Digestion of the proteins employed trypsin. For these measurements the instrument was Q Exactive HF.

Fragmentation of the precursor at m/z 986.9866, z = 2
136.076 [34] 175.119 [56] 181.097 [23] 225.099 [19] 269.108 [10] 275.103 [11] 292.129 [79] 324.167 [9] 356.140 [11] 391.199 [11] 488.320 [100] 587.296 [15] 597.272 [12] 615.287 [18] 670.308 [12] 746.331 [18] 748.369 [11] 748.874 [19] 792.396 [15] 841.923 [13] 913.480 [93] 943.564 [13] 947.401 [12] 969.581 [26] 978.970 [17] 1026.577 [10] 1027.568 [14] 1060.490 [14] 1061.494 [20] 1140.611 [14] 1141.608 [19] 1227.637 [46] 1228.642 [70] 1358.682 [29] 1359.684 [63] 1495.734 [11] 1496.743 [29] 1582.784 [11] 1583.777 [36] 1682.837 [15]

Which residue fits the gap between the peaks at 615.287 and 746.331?
The match is methionine (M): gap 131.044, residue mass 131.040.

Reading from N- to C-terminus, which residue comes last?
Arginine (R)

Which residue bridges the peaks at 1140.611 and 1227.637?
With a residue mass of 87.032, serine (S) matches the gap of 87.026.

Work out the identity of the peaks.
imm(Y)	136.076
y1	175.119
internal-SH	225.099
internal-HM	269.108
b2-NH3	275.103
b2	292.129
internal-VSH	324.167
internal-SHM	356.140
b3	391.199
a5	587.296
b5-H2O	597.272
b5	615.287
b6	746.331
y12^2+	748.369
y12^2+ iso1	748.874
y7	913.480
b8	947.401
y8	1026.577
b9	1060.490
y9	1140.611
y9 iso1	1141.608
y10	1227.637
y11	1358.682
y12	1495.734
y13	1582.784

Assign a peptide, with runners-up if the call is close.
YQVSHMSNIPYTTIYR (prob. 0.99)

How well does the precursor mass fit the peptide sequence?
Computed m/z 986.9829, giving +3.7 ppm error.

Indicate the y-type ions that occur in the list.
y1, y7, y8, y9, y10, y11, y12 and y13.

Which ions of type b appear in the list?
b2, b3, b5, b6, b8 and b9.